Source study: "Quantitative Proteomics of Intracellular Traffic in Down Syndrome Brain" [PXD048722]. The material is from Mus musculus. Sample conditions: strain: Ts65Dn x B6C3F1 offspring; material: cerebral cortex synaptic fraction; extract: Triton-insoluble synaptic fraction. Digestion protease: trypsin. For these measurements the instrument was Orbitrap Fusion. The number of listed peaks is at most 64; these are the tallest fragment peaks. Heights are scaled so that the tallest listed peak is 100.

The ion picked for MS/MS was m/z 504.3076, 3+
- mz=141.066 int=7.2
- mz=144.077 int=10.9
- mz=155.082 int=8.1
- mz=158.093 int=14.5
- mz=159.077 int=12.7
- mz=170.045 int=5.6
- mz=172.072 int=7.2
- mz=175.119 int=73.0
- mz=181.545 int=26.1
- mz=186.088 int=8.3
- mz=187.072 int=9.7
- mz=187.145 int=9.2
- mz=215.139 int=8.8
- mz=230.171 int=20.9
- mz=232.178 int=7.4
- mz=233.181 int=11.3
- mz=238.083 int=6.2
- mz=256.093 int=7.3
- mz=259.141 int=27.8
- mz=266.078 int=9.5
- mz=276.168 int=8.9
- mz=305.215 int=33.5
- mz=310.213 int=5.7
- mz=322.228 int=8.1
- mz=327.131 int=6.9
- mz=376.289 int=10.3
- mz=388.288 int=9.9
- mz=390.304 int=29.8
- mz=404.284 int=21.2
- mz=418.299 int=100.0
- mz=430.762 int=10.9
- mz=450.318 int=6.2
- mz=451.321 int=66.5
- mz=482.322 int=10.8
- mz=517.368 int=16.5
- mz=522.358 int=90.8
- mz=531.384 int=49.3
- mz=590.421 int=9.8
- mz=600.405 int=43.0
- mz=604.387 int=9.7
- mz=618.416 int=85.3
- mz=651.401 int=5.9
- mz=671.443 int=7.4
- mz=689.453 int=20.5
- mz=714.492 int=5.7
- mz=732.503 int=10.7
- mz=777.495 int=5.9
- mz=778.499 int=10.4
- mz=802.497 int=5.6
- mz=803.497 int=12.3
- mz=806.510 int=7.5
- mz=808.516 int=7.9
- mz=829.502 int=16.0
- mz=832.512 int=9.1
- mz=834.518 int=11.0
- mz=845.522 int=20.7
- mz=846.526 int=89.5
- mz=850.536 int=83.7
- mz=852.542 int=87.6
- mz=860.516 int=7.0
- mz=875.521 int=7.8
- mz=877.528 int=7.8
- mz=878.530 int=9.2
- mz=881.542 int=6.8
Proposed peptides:
- (+304.21)-ILSANGEAK(+304.21) (99%)
Precursor mass error: -0.1 ppm
Matched intensity: 41%
Backbone bonds with an ion: 8 of 8
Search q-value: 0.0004
From protein: Plasma membrane calcium-transporting ATPase 1 (Atp2b1, G5E829)
Measured neutral mass: 1509.901 Da
Residues whose order the peaks leave open: none
Ion assignments: 451.321 = y1, 522.358 = y2, 651.401 = y3, 418.299 = b1, 531.384 = b2, 618.416 = b3, 689.453 = b4, 803.497 = b5, 860.516 = b6, 600.405 = b3-H2O, 671.443 = b4-H2O, 390.304 = a1, 590.421 = a3, 305.215 = tag ion